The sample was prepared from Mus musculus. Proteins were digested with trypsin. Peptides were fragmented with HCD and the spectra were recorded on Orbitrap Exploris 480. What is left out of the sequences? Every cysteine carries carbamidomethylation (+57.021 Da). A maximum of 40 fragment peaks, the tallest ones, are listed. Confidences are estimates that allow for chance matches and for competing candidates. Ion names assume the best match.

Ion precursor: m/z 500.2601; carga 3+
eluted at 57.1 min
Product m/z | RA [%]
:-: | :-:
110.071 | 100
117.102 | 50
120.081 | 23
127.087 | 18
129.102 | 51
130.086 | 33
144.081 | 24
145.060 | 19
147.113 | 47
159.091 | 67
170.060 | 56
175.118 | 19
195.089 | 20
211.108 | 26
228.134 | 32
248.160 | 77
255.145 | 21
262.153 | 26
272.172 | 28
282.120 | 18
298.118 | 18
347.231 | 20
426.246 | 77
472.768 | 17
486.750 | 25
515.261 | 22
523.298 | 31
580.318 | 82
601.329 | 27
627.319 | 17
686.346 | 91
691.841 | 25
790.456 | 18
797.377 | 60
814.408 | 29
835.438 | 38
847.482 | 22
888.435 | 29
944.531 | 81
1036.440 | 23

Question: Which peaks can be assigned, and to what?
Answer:
147.113 y1
248.160 y2
347.231 y3
835.438 y8
486.750 y9^2
515.261 y10^2
228.134 b2
129.102 y1-18
130.086 y1-17
627.319 y12-18^2
691.841 y13-17^2
211.108 b2-17
110.071 imm(H)

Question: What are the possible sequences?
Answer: VQELGHGCSALVTK
Posterior probability: 0.99
Probably mixed in: DGTSGHPGPIGPPGPR [z=3] - y1 175.118, y2 272.172, y4 426.246, y5 523.298, y6 580.318, y8 790.456, y9 847.482, y10 944.531